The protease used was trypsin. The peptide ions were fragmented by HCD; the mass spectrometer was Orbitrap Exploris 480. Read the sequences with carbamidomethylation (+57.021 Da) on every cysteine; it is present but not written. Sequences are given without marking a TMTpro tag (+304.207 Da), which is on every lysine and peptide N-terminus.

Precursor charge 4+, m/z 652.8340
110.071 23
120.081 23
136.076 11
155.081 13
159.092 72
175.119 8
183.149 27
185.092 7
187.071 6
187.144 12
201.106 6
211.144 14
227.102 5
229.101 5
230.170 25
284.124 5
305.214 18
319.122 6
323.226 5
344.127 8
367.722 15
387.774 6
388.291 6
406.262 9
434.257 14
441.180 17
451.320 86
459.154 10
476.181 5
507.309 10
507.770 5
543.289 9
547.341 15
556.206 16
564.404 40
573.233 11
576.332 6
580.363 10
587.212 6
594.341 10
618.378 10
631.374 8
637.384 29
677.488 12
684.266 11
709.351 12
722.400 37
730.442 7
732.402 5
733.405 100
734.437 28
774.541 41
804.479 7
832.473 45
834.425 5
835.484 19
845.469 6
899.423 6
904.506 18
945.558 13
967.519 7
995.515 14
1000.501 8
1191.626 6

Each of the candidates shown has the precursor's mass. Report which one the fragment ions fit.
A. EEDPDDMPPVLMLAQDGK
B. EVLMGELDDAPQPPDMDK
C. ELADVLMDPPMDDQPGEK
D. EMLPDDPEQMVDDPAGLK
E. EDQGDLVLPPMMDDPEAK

C fits best. Ion matches (b and y): 2 for A, 4 for B, 13 for C, 3 for D and 2 for E.

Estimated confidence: 0.99
Fragment ions: 451.320 y1; 580.363 y2; 637.384 y3; 734.437 y4; 367.722 y4(2+); 709.351 y10(2+); 434.257 b1; 547.341 b2; 618.378 b3; 733.405 b4; 832.473 b5; 945.558 b6; 1191.626 b8; 845.469 y5-NH3; 406.262 a1; 804.479 a5; 284.124 int(PGE); 344.127 int(MDP); 441.180 int(MDPP); 459.154 int(PMDD); 556.206 int(PPMDD); 587.212 int(PMDDQ); 684.266 int(PPMDDQ); 305.214 cleaved tag
Probable co-eluting peptide: TTSQLCWPLLK [z=3] - 507.309 b2; 564.404 y2; 594.341 b3; 677.488 y3; 722.400 b4; 774.541 y4; 835.484 b5; 995.515 b6